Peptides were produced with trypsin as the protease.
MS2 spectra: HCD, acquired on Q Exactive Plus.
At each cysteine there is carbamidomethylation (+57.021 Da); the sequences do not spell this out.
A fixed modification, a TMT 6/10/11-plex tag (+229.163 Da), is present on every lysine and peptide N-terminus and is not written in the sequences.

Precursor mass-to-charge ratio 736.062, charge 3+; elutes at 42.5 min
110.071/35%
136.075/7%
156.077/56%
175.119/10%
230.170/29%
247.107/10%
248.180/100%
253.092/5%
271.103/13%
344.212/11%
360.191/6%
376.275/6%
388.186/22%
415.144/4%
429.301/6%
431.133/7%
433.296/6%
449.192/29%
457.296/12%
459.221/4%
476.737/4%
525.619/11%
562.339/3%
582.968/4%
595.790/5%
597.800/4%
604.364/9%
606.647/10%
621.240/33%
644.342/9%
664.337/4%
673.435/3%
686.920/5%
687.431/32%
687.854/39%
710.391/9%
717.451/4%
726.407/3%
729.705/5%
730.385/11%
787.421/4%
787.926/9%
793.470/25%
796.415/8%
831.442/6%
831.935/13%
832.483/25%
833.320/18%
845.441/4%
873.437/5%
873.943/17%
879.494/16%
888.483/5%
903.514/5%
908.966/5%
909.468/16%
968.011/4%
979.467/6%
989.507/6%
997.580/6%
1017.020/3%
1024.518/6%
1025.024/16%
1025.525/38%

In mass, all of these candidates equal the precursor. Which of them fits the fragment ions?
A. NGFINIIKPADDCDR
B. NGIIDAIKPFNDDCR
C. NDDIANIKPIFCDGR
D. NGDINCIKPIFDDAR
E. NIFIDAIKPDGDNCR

The answer is NIFIDAIKPDGDNCR, option E. Matched ions (b and y): 2 for A, 2 for B, 2 for C, 2 for D and 15 for E.

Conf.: firm
Peaks accounted for: y10 2+ at 687.854, y5 at 621.240, b8 2+ at 687.431, y3 at 449.192, cleaved tag at 230.170, b5 at 832.483, b10 2+ at 793.470, y7 at 833.320, b12 2+ at 879.494, b2 at 457.296, b1 at 344.212, precursor-NH3 3+ at 730.385, y1 at 175.119, b3 at 604.364, a2 at 429.301, b6 at 903.514, y8 2+ at 595.790, b4 at 717.451